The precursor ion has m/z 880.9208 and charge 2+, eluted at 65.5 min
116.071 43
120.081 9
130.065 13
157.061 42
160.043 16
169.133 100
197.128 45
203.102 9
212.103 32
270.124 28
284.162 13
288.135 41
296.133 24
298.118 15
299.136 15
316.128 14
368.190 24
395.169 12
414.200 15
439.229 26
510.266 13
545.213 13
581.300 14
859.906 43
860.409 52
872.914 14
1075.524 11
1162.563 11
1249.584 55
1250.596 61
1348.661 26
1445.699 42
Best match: EWPVSSFNRPFPNSP [highly likely]
PTMs: none | Elemental formula: C82H113N21O23 | Precursor mass error: -2.7 ppm | Cleavages seen: 8 of 14 | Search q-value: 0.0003 | Protein's organism: Homo sapiens | Measured neutral mass: 1759.827 Da
Marked peaks: y1 116.071 | imm. F 120.081 | y2 203.102 | int PVS 284.162 | a2 288.135 | b2-H2O 298.118 | y3-H2O 299.136 | b2 316.128 | b3-H2O 395.169 | y4 414.200 | y9 1075.524 | y10 1162.563 | y11 1249.584 | y11 M+1 1250.596 | y12 1348.661 | y13 1445.699

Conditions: Biological source: Homo sapiens. Recorded for this sample: strain: HEK293T; material: nuclear extract pull-down; extract: mononucleosome pull-down, in-gel digest; bait: H2AK119ub1 mononucleosome and unmodified H2A mononucleosome mixed. Cleaved with trypsin. Fragmentation: HCD; instrument: Q Exactive.